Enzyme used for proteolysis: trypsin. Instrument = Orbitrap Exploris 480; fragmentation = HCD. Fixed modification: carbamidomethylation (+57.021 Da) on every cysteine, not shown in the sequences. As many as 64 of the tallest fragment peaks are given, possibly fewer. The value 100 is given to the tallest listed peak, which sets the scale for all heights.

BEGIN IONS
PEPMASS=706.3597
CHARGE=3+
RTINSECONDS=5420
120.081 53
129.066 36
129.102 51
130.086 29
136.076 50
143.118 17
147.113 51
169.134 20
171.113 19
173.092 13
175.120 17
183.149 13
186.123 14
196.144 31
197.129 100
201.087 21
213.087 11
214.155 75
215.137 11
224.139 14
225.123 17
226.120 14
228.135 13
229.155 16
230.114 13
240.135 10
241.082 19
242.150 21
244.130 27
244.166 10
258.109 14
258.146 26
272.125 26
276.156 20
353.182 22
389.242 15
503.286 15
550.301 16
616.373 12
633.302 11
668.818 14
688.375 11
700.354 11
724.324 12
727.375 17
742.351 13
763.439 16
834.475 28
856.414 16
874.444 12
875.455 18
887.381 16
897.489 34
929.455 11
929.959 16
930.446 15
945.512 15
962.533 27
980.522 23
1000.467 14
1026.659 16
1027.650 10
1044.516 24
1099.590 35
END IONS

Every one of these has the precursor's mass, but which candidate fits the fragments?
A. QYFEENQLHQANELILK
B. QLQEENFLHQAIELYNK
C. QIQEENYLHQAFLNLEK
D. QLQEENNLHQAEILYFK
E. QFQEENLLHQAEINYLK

Option C. Looking at matched b and y ions, we get 2 for A, 5 for B, 14 for C, 5 for D and 2 for E.

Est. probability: 99%
Fragment ions: F immonium (120.08) | y1-18 (129.10) | y1-17 (130.09) | Y immonium (136.08) | y1 (147.11) | a2 (214.16) | b2-18 (224.14) | b2-17 (225.12) | internal LN (228.14) | internal QE-28 (230.11) | b2 (242.15) | internal QE (258.11) | y2-18 (258.15) | y2 (276.16) | b3-17 (353.18) | y3 (389.24) | y4 (503.29) | y9^2+ (550.30) | y5 (616.37) | b10-18^2+ (633.30) | b11-18^2+ (668.82) | y11^2+ (688.38) | precursor-18^3+ (700.35) | b6-18 (724.32) | b6 (742.35) | y6 (763.44) | y7 (834.48) | b14-17^2+ (856.41) | y14^2+ (874.44) | b7-18 (887.38) | y15-18^2+ (929.46) | y15-17^2+ (929.96) | y8-17 (945.51) | y8 (962.53) | b8-18 (1000.47) | y9 (1099.59)